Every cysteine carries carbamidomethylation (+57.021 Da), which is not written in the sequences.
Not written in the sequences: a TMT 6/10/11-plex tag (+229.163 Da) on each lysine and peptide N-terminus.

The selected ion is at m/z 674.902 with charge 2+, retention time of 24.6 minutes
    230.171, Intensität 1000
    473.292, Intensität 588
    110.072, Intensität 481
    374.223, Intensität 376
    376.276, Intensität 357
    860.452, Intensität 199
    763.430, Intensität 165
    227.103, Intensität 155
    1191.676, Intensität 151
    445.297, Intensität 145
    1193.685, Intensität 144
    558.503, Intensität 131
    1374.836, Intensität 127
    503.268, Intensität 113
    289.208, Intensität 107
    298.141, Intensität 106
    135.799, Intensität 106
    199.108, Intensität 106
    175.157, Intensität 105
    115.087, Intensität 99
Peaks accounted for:
376.276  y1+
763.430  y4+
374.223  b2+
473.292  b3+
860.452  b6+
289.208  a1+
445.297  a3+
230.171  tag ion
Proposed peptide: SGVICNIK - confident, 99%
Modified residues: only the fixed ones; Formula: C53[13C]8H107N13[15N]2O16S; Share of listed intensity explained: 62%; Bonds covered: 5 of 7; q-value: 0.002

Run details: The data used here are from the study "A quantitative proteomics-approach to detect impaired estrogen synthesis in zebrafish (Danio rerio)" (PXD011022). The biological material was derived from Danio rerio. Sample conditions: material: liver; time: 21 days exposure. The proteins had been digested by trypsin. Acquisition was done on Q Exactive.